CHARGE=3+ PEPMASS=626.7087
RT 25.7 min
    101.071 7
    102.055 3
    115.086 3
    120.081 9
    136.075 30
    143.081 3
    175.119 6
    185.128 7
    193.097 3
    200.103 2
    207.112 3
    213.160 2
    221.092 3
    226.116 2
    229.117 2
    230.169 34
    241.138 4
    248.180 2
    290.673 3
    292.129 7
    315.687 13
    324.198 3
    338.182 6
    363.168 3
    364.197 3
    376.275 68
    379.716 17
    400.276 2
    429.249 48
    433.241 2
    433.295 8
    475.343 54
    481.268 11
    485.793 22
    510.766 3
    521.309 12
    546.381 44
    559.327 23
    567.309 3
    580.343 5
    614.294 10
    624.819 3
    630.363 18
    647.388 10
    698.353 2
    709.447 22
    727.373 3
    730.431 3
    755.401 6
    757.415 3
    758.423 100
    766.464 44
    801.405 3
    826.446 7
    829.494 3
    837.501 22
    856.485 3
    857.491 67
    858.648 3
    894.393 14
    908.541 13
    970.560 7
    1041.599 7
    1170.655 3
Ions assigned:
758.423  b5
376.275  y1
857.491  b6
475.343  y2
546.381  y3
766.464  y5
230.169  whole tag
136.075  imm(Y)
559.327  b3
837.501  y6
709.447  y4
630.363  b4
908.541  y7
101.071  imm(Q)
185.128  int. LA
292.129  int. AGY
730.431  a5
829.494  a6
143.081  int. AA
221.092  int. GY
363.168  int. AAGY
115.086  int. AA-CO
193.097  int. GY-CO
200.103  int. AQ
213.160  int. VL
Leading candidate: (tmt)-LTDAQVLAAGYAVK(tmt)
Reliability: 0.99
PTMs: a TMT 6/10/11-plex tag on the N-terminus and a TMT 6/10/11-plex tag on K14
Calculated mass: 1877.1028 Da
Precursor mass error: +0.8 ppm
Explained intensity: 68%
Bond coverage: 11 of 13
Residues the ladder does not order: L1-D3

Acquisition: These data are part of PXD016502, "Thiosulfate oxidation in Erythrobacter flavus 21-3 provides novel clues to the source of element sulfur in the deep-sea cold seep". Material from Qipengyuania flava was analysed. Experimental condition: strain: 21-3; genome: CP032228; material: cells; genotype: wild type; medium: 2216E marine broth in artificial seawater. The enzyme used for digestion was trypsin. Run on Q Exactive Plus, fragmented with HCD.